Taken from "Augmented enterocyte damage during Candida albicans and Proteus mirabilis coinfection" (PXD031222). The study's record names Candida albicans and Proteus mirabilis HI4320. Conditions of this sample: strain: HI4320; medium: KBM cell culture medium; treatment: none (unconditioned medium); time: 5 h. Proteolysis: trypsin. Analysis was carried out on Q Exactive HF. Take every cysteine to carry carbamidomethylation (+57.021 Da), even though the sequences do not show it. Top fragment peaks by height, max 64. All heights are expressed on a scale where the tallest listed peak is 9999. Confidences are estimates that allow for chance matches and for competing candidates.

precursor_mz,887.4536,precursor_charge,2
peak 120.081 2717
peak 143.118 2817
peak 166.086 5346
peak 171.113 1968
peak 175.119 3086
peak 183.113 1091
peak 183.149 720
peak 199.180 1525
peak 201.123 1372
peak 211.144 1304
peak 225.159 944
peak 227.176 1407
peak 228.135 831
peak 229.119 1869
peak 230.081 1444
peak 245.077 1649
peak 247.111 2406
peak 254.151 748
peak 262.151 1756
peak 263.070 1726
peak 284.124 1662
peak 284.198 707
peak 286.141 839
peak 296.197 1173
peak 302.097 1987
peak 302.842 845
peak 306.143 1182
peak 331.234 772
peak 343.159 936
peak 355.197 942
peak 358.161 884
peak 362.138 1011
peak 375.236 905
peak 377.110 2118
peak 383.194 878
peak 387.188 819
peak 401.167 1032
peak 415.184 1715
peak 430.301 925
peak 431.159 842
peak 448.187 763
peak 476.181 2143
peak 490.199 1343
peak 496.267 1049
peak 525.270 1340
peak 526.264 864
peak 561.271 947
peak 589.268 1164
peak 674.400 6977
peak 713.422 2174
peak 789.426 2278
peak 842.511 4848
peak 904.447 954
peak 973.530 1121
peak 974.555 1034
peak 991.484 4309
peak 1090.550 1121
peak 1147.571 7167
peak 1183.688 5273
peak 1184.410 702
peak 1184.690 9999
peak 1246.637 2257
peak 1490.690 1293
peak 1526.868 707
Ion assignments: 175.119 y1 +R, 262.151 y2 +S, 375.236 y3 +I, 674.400 y5 +WL, 789.426 y6 +D, 904.447 y7 +D, 991.484 y8 +S, 1090.550 y9 +V, 1147.571 y10 +G, 1246.637 y11 +V, 171.113 b2 +GL, 284.198 b3 +I, 143.118 a2, 286.141 EVG internal, 358.161 IDE internal, 401.167 DEVG internal
ID: GLIDEVGVSDDWLISR
Conf.: 99%
Could also be: none close
Modifications: none; Chemical formula: C78H124N20O27; Calculated mass: 1772.8945 Da; Mass error: -1.0 ppm; Cleavages seen: 12 of 15; Organism: Proteus mirabilis
Another precursor seems to contribute: VM(ox)DNLPLMPGLTSLVR/2 at m/z 886.47, with 247.111 b2, 362.138 b3, 476.181 b4, 589.268 b5, 842.511 y8, 1183.688 y11